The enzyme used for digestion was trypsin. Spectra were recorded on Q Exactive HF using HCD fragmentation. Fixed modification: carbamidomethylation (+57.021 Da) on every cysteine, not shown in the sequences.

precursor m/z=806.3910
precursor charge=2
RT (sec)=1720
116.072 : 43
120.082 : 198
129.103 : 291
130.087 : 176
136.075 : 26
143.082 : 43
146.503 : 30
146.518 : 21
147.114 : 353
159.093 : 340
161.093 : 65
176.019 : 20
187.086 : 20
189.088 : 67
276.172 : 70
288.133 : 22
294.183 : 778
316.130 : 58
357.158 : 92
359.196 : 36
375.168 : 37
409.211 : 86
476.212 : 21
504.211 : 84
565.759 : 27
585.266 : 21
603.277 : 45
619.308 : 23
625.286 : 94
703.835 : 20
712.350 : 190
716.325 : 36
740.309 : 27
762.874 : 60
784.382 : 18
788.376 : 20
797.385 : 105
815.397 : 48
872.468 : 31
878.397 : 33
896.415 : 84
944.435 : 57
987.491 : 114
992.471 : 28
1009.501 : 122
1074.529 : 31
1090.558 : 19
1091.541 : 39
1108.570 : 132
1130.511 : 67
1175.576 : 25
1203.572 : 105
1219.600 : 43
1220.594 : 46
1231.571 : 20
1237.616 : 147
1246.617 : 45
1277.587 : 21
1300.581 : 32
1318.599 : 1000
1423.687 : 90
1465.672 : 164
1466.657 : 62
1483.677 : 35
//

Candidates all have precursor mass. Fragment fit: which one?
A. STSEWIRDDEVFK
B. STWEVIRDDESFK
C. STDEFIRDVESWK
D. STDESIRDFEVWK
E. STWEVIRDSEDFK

Option E. For the b and y ions, the match counts are 8 for A, 21 for B, 6 for C, 6 for D and 23 for E.

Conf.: almost certain, 99%
Annotated peaks: imm. F = 120.082, y1-H2O = 129.103, y1-NH3 = 130.087, y1 = 147.114, imm. W = 159.093, a2 = 161.093, b2 = 189.088, y2-H2O = 276.172, int TW = 288.133, y2 = 294.183, int WE = 316.130, b3-H2O = 357.158, b3 = 375.168, y3 = 409.211, b4 = 504.211, b5-H2O = 585.266, b5 = 603.277, y10 2+ = 619.308, y5 = 625.286, y11-NH3 2+ = 703.835, y11 2+ = 712.350, y6 = 740.309, y12 2+ = 762.874, precursor-H2O 2+ = 797.385, b7 = 872.468, y7 = 896.415, b8 = 987.491, y8-NH3 = 992.471, y8 = 1009.501, b9 = 1074.529, y9-H2O = 1090.558, y9-NH3 = 1091.541, y9 = 1108.570, a10 = 1175.576, b10 = 1203.572, y10-H2O = 1219.600, y10-NH3 = 1220.594, y10 = 1237.616, b11-H2O = 1300.581, b11 = 1318.599, y11 = 1423.687, b12 = 1465.672